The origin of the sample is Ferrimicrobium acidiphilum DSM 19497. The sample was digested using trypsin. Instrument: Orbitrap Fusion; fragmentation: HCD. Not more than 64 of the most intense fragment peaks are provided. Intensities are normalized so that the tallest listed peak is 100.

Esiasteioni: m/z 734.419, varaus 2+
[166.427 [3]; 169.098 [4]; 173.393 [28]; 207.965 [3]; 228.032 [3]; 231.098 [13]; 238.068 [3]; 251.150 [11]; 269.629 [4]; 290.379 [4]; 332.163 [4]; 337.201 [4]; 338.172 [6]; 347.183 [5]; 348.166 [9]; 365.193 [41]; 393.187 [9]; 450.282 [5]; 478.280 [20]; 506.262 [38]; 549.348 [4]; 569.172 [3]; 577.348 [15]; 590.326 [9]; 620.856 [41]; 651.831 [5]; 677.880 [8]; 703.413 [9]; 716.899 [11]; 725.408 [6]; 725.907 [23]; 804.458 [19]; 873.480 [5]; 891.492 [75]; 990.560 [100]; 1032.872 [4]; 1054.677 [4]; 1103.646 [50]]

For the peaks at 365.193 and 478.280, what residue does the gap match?
Subtraction gives 113.087, which matches the residue mass of leucine or isoleucine (L/I) (113.084).

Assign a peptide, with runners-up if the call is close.
LNHLVSTLSTAGVR
Est. probability: 0.99

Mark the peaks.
[(251.150, "HL internal"), (337.201, "a3"), (347.183, "b3-H2O"), (348.166, "b3-NH3"), (365.193, "b3"), (450.282, "a4"), (478.280, "b4"), (549.348, "a5"), (577.348, "b5"), (590.326, "y6"), (620.856, "y12++"), (677.880, "y13++"), (703.413, "y7"), (725.408, "precursor-H2O++"), (725.907, "precursor-NH3++"), (804.458, "y8"), (873.480, "y9-H2O"), (891.492, "y9"), (990.560, "y10"), (1103.646, "y11")]

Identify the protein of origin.
Uncharacterized protein (FEAC_05030, A0A0D8FX19), residues 77 to 90.

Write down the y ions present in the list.
y6, y7, y8, y9, y10, y11, y12 and y13.